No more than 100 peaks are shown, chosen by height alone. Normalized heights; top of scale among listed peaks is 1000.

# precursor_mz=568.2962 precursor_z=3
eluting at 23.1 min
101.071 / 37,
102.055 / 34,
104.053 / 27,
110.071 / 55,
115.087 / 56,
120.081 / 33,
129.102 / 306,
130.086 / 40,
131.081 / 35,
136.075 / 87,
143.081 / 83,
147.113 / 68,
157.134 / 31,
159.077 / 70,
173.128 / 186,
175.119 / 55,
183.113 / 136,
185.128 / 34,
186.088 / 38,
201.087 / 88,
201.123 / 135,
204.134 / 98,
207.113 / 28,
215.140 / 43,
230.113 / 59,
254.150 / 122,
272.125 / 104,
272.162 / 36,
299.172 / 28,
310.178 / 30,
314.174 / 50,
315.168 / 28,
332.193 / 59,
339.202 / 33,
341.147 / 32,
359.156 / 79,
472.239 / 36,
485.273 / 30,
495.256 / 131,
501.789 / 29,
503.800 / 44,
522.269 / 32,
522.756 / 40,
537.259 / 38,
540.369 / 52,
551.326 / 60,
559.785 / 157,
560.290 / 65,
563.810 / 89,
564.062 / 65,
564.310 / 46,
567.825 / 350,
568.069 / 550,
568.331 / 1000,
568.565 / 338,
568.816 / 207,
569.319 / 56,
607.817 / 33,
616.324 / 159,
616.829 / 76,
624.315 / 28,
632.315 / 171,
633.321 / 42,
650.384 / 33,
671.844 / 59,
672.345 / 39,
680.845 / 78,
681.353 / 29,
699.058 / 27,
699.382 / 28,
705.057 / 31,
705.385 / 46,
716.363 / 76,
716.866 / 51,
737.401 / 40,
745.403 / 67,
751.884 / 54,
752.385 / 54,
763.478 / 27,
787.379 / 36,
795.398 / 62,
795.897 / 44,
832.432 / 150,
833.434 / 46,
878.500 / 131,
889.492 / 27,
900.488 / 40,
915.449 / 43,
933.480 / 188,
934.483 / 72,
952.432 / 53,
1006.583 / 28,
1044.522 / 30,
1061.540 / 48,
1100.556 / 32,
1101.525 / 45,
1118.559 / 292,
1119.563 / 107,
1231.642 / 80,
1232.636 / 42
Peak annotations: Imm-Q (101.071) | Imm-E (102.055) | Imm-H (110.071) | int AA-28 (115.087) | y_1-18 (129.102) | y_1-17 (130.086) | int SA-28 (131.081) | Imm-Y (136.075) | int AA (143.081) | y_1 (147.113) | int SA (159.077) | a_2 (173.128) | b_2-18 (183.113) | int GQ (186.088) | int AE (201.087) | b_2 (201.123) | y_2 (204.134) | int QT (230.113) | b_3-18 (254.150) | int AAE (272.125) | b_3 (272.162) | int LGQ (299.172) | y_3-17 (315.168) | y_3 (332.193) | int SAAE (359.156) | b_5 (472.239) | y_4 (495.256) | y_9-18^2+ (522.269) | y_9-17^2+ (522.756) | y_10^2+ (559.785) | y_10^2+ isotope (560.290) | y_11-17^2+ (607.817) | y_11^2+ (616.324) | y_11^2+ isotope (616.829) | y_5 (632.315) | y_5 isotope (633.321) | y_12-18^2+ (671.844) | y_12-18^2+ isotope (672.345) | y_12^2+ (680.845) | y_13^2+ (716.363) | y_13^2+ isotope (716.866) | y_6 (745.403) | y_14^2+ (751.884) | y_14^2+ isotope (752.385) | y_15^2+ (795.398) | y_15^2+ isotope (795.897) | y_7 (832.432) | y_7 isotope (833.434) | y_8 (933.480) | y_8 isotope (934.483) | y_9 (1061.540) | y_10-18 (1100.556) | y_10-17 (1101.525) | y_10 (1118.559) | y_10 isotope (1119.563) | y_11 (1231.642) | y_11 isotope (1232.636)
Candidate sequences:
#1 LSAAELGQTSIHYQGK | 99%
Chemical formula: C74H119N21O25
Intensity explained: 54%
Backbone bonds with an ion: 15 of 15
Stretches of unproven order: none

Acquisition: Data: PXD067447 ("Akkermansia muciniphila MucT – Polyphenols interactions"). Taxon: Akkermansia muciniphila ATCC BAA-835. Conditions of this sample: strain: MucT (ATCC BAA-835); material: cells; medium: basal medium; treatment: vehicle control; time: 12 h. Protease: trypsin. Tandem mass spectra were obtained on Orbitrap Exploris 480 by means of HCD fragmentation.